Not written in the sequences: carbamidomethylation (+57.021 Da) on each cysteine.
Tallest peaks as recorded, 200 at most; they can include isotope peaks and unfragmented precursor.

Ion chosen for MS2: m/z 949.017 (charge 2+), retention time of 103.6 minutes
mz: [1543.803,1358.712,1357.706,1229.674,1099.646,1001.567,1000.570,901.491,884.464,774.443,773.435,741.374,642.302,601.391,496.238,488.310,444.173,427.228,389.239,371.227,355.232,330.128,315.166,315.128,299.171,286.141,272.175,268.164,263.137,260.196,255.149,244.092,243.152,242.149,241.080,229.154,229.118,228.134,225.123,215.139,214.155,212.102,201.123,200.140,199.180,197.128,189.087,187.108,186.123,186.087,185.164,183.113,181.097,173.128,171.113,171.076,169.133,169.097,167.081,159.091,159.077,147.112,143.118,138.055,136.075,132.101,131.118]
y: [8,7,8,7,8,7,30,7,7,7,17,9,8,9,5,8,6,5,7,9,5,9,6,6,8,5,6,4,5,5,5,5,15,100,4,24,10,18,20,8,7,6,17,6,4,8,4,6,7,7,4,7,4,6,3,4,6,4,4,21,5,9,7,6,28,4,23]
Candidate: LQINAEEVVQGDLVEIK [0.99]
Explained intensity: 59% | Backbone bonds with an ion: 12 of 16 | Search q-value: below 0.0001 | Order not fixed by the main ion series: L1-Q2, N4-A5, G11-D12
Ions assigned: y1 (147.112), int(NA) (186.087), int(IN-CO) (200.140), int(EV-CO) (201.123), a2 (214.155), b2-NH3 (225.123), int(IN) (228.134), int(EV) (229.118), b2 (242.149), b2 13C (243.152), y2 (260.196), int(GDL) (286.141), int(INA) (299.171), int(NAE) (315.128), int(AEE) (330.128), b3 (355.232), y3-H2O (371.227), y3 (389.239), int(QINA) (427.228), int(NAEE) (444.173), y4 (488.310), y5 (601.391), y7 (773.435), y7 13C (774.443), y8-NH3 (884.464), y8 (901.491), y9 (1000.570), y9 13C (1001.567), y10 (1099.646), y12 (1357.706), y12 13C (1358.712)

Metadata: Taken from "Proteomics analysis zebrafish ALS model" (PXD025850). The sample was obtained from Danio rerio. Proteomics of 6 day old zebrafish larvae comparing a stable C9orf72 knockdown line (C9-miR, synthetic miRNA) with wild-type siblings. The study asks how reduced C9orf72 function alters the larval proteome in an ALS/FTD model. The sample: material: whole larvae; time: 6 days post fertilization. Proteins were digested with trypsin. Instrument for these spectra: Q Exactive.